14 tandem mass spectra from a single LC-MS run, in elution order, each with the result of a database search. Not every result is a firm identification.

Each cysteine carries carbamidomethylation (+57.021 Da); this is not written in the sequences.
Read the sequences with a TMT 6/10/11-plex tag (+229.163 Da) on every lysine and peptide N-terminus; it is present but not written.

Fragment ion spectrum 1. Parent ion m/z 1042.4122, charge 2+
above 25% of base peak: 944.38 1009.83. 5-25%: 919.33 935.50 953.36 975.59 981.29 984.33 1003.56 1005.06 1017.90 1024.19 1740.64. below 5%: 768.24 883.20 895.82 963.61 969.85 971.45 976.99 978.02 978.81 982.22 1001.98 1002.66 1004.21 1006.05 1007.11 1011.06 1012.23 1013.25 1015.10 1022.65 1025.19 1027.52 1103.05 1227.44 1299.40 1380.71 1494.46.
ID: VIENT[Phospho]DGS[Phospho]EEEMDAR
Match confidence: 0.90
Protein: Myosin-11 (Myh11, O08638)
Peak identities: b6 at 981.29, y9-H3PO4 at 1005.06, b6-H2O at 963.61, b11-H3PO4 at 1494.46, b13-H3PO4 at 1740.64, a6 at 953.36, b6+i at 982.22, y9-H3PO4+i at 1006.05

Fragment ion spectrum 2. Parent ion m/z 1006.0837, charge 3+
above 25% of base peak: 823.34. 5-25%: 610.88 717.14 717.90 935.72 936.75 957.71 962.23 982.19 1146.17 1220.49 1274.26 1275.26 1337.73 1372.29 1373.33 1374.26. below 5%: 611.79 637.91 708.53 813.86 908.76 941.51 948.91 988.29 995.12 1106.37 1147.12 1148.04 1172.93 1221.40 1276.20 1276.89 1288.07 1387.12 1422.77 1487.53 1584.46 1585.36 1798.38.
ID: SCEEES[Phospho]DPEPDPDPDTQAEAYVAR
Match confidence: 0.60
Next best: S[Phospho]CEEESDPEPDPDPDTQAEAYVAR, 0.30
These differ only in where the modification sits.
Protein: F-box/WD repeat-containing protein 9 (Fbxw9, F8VPX2)
Peak identities under the best match: y11 at 1220.49, y11(2+) at 610.88, y15(2+) at 823.34, y17(2+) at 935.72, b7 at 1146.17, b9 at 1372.29, b11 at 1584.46, y15-H2O(2+) at 813.86, b9-H3PO4 at 1274.26, b4-H2O or y13(2+) at 717.14, b7+i at 1147.12

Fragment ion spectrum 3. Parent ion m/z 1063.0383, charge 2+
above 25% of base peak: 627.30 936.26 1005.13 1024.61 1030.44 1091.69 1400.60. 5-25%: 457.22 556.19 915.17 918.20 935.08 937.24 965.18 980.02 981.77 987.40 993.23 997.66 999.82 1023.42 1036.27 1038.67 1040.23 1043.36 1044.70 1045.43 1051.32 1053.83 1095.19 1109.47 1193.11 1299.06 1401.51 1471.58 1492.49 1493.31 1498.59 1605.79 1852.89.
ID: VQVAPLQGS[Phospho]PPLSHDDR
Match confidence: 0.90
Next best: VQVAPLQGSPPLS[Phospho]HDDR, 0.10
These differ only in where the modification sits.
Protein: Tight junction protein 2 (Tjp2, Q9Z0U1)
Peak identities under the best match: y8 at 936.26, y12 at 1401.51, y13 at 1498.59, b2 at 457.22, b3 at 556.19, b4 at 627.30, y13-H3PO4 at 1400.60, y14-H3PO4 at 1471.58, b9-H3PO4 at 1091.69, b16-H3PO4 at 1852.89, prec-H2O(2+) at 1053.83, y8+i at 937.24

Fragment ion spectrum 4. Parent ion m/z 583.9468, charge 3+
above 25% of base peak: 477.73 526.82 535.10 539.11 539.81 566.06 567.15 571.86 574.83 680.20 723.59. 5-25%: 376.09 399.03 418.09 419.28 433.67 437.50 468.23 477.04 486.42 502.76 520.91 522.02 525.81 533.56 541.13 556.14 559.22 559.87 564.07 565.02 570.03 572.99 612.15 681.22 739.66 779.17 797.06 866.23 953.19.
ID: LTS[Phospho]VSSSVDFDQR
Match confidence: 0.55
Next best: LT[Phospho]SVSSSVDFDQR, 0.25; LTSVS[Phospho]SSVDFDQR, 0.15
These differ only in where the modification sits.
Protein: Mechanosensitive cation channel TMEM63B (Tmem63b, Q3TWI9)
Peak identities under the best match: y3 at 418.09, y4 at 565.02, y5 at 680.20, y7 at 866.23, y8 at 953.19, y9(2+) at 520.91, y10(2+) at 570.03, b5 at 797.06, b4-H3PO4 at 612.15, b8-H2O(2+) at 526.82, y7(2+) or b6-H2O(2+) at 433.67, y8(2+) or b7-H2O(2+) at 477.04, y6 or b5-H2O at 779.17, y5+i at 681.22

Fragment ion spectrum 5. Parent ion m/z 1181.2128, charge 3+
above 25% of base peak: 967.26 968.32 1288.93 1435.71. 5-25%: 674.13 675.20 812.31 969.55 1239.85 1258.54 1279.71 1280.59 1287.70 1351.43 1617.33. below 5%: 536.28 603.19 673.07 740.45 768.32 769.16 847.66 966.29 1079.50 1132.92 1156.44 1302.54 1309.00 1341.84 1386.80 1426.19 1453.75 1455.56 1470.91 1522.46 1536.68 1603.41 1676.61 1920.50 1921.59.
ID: EEDAPPVPS[Phospho]PTSCTAASGPSLTDNSDICK
Match confidence: 0.60
Next best: EEDAPPVPSPTS[Phospho]CTAASGPSLTDNSDICK, 0.15
These differ only in where the modification sits.
Peak identities under the best match: y2 at 536.28, y12(2+) at 768.32, y13(2+) at 812.31, y14(2+) at 847.66, y20(2+) at 1156.44, b3 at 603.19, b4 at 674.13, b7 at 967.26, b13 at 1676.61, b23(2+) at 1288.93, b23-H3PO4(2+) or y21(2+) at 1239.85, b4+i at 675.20

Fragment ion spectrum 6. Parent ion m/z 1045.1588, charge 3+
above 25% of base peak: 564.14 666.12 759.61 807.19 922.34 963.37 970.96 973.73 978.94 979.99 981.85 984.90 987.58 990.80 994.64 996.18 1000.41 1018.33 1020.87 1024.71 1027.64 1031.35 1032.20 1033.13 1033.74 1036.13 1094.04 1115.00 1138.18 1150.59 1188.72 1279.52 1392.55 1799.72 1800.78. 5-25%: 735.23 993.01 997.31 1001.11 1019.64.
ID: GTEFAESADAALQS[Phospho]DPALQDAGDTSK
Match confidence: 0.80
Next best: GTEFAES[Phospho]ADAALQSDPALQDAGDTSK, 0.05
These differ only in where the modification sits.
Protein: Glycophorin-C (Gypc, Q78HU7)
Peak identities under the best match: y3 at 564.14, y7 at 922.34, y11(2+) at 666.12, y16(2+) at 963.37, b5 at 735.23, b11 at 1279.52, b12 at 1392.55, b20-H3PO4(2+) at 1115.00, b21-H3PO4(2+) at 1150.59, y6 or y13(2+) at 807.19, b18-H2O(2+) or b18-NH3(2+) at 1033.74

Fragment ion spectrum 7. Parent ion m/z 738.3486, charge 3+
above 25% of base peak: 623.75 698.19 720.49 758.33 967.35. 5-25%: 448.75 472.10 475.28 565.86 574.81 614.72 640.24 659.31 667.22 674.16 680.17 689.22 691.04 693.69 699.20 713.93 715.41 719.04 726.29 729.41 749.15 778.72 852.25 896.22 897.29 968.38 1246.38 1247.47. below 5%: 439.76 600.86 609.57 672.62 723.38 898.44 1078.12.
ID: NQPEPTAPAT[Phospho]PMTS[Phospho]LLR
Match confidence: 0.55
Next best: NQPEPTAPAT[Phospho]PMT[Phospho]SLLR, 0.25; NQPEPTAPATPMT[Phospho]S[Phospho]LLR, 0.10
These differ only in where the modification sits.
Protein: Sodium- and chloride-dependent GABA transporter 2 (Slc6a13, P31649)
Peak identities under the best match: y7 at 897.29, y10 at 1246.38, y10(2+) at 623.75, y11(2+) at 659.31, y13(2+) at 758.33, b2 at 472.10, b4 at 698.19, b6 at 896.22, b7 at 967.35, y10-H3PO4(2+) at 574.81, y10-H2O(2+) at 614.72, y13-H2O(2+) at 749.15, b4-H2O at 680.17, b4+i at 699.20, y7+i at 898.44, b7+i at 968.38, y10+i at 1247.47

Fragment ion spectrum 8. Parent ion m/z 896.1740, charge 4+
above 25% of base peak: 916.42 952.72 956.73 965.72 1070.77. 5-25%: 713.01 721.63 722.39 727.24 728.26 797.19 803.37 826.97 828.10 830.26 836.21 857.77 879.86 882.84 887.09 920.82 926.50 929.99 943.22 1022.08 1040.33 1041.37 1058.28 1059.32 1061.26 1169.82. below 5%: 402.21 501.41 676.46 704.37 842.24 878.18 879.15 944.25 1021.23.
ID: LDGETAS[Phospho]DSESRAETAPLPTSVDDTPEVLNR
Match confidence: 0.30
Next best: LDGETASDS[Phospho]ESRAETAPLPTSVDDTPEVLNR, 0.20; LDGETASDSES[Phospho]RAETAPLPTSVDDTPEVLNR, 0.20; LDGET[Phospho]ASDSESRAETAPLPTSVDDTPEVLNR, 0.15
These differ only in where the modification sits.
Protein: Phosphatidate cytidylyltransferase 2 (Cds2, Q99L43)
Peak identities under the best match: y3 at 402.21, y6 at 727.24, y7 at 828.10, y8 at 943.22, y9 at 1058.28, y15(2+) at 826.97, b15(2+) at 929.99, b16(2+) at 965.72, b18(2+) at 1070.77, y9-H2O at 1040.33, b14-H3PO4(2+) at 830.26, b15-H2O(2+) at 920.82, b16-H3PO4(2+) at 916.42, b18-H3PO4(2+) at 1021.23, b18-H2O(2+) at 1061.26, y13(2+) or y20-H2O(3+) at 721.63, b16-NH3(2+) or b16-H2O(2+) at 956.73, y6+i at 728.26, y8+i at 944.25, y9+i at 1059.32

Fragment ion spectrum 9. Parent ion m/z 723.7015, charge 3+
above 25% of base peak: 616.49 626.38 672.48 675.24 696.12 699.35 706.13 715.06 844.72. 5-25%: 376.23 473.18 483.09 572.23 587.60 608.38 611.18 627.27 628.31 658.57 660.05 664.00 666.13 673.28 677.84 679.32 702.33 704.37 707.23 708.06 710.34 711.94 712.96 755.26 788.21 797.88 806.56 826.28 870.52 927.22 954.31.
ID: LLGEIAQGNENY[Phospho]AGIAAR
Match confidence: 0.60
Peak identities: y11(2+) at 608.38, y12(2+) at 672.48, y13(2+) at 708.06, b12(2+) at 806.56, b14(2+) at 870.52, b15(2+) at 927.22

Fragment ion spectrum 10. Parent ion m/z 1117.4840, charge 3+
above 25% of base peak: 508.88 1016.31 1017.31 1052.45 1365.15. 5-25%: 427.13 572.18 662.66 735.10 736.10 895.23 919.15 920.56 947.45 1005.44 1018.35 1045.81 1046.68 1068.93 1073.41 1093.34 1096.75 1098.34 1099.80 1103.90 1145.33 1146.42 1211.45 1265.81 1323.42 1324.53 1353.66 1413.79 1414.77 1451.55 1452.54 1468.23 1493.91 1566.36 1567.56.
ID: AGS[Phospho]PLCNSNLQDS[Phospho]EEDVEPPSYHLFR
Match confidence: 0.80
Peak identities: y4 at 572.18, y7 at 919.15, y8 at 1016.31, y8(2+) at 508.88, y9 at 1145.33, y22(2+) at 1365.15, y23(2+) at 1413.79, b6 at 895.23, b10 at 1323.42, b11 at 1451.55, b12 at 1566.36, b3-H3PO4 at 427.13, b15-H3PO4(2+) at 947.45, y5 or b5 at 735.10

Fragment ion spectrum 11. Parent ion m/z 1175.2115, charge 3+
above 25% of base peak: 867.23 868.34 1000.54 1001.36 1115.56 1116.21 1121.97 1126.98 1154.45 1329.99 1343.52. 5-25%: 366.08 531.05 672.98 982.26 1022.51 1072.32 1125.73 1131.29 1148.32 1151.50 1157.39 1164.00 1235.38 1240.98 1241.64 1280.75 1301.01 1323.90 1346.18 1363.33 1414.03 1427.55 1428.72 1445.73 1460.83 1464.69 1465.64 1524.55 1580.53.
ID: WDSYENM[Oxidation]S[Phospho]ADGEVLHTQGPVDGSLYAK
Match confidence: 0.40
Next best: WDS[Phospho]YENM[Oxidation]SADGEVLHTQGPVDGSLYAK, 0.30; WDSY[Phospho]ENM[Oxidation]SADGEVLHTQGPVDGSLYAK, 0.20
These differ only in where the modification sits.
Protein: Tensin-3 (Tns3, Q5SSZ5)
Peak identities under the best match: y6 at 867.23, y7 at 982.26, y10 at 1235.38, y12 at 1464.69, y17(2+) at 1000.54, b2 at 531.05, b10 at 1524.55, b16-NH3(2+) or b16-H2O(2+) at 1072.32

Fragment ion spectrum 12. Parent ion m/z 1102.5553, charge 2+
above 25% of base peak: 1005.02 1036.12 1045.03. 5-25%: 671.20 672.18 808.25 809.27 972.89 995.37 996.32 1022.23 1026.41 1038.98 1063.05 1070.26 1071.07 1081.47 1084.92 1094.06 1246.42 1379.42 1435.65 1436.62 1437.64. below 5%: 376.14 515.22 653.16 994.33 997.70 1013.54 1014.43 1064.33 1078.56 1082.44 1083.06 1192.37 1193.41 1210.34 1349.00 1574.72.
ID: LATSS[Phospho]PEQSWPSTFK
Match confidence: 0.80
Next best: LATS[Phospho]SPEQSWPSTFK, 0.15
These differ only in where the modification sits.
Protein: Protein PML (Pml, Q60953)
Peak identities under the best match: y1 at 376.14, y5 at 808.25, y6 at 994.33, y7 at 1081.47, y10 at 1435.65, b3 at 515.22, b7 at 995.37, b9 at 1210.34, y7-NH3 at 1064.33, b5-H3PO4 at 671.20, b9-H2O at 1192.37, b9-NH3 at 1193.41, b10-NH3 at 1379.42

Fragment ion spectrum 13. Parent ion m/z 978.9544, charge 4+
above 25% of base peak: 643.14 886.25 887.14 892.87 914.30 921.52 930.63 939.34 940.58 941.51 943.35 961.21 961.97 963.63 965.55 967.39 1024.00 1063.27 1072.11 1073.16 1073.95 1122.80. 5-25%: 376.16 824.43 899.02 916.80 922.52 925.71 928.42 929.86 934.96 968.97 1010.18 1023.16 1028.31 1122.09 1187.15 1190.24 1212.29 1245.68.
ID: YSYPPLVDDDFQTPLCENGPIASEDETSS[Phospho]K
Match confidence: 0.20
Next best: YSYPPLVDDDFQTPLCENGPIASEDETS[Phospho]SK, 0.20; YSYPPLVDDDFQTPLCENGPIASEDET[Phospho]SSK, 0.05; YSYPPLVDDDFQTPLCENGPIAS[Phospho]EDETSSK, 0.05
These differ only in where the modification sits.
Peak identities under the best match: y1 at 376.16, y15(2+) at 967.39, y17(2+) at 1072.11, y18(2+) at 1122.80, b3 at 643.14, b19-H2O(2+) at 1212.29, y17-H3PO4(2+) or y16(2+) at 1023.16

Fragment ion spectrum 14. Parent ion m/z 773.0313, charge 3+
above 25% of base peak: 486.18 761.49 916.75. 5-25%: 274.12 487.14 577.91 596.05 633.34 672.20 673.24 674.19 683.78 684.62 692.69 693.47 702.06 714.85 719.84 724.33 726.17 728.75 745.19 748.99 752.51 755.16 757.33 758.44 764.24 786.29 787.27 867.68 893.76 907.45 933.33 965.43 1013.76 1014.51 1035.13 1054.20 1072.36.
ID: SPLS[Phospho]PFDTETFNWPDVR
Match confidence: 0.45
Next best: S[Phospho]PLSPFDTETFNWPDVR, 0.20; SPLSPFDT[Phospho]ETFNWPDVR, 0.10; SPLSPFDTET[Phospho]FNWPDVR, 0.10
These differ only in where the modification sits.
Protein: Pleckstrin homology domain-containing family G member 3 (Plekhg3, Q4VAC9)
Peak identities under the best match: y2 at 274.12, y4 at 486.18, y5 at 672.20, y6 at 786.29, y7 at 933.33, y12(2+) at 764.24, b8(2+) at 577.91, b10(2+) at 692.69, b13(2+) at 916.75, b14(2+) at 965.43, b5-H3PO4 at 693.47, b10-H2O(2+) at 683.78, b11-H2O(2+) at 757.33, b13-H3PO4(2+) at 867.68, b13-H2O(2+) at 907.45

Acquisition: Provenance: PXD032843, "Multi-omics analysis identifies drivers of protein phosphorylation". Source organism: Mus musculus. Cleaved with trypsin. Method used for fragmentation: CID. Expect fragment mass errors of up to 0.5 m/z.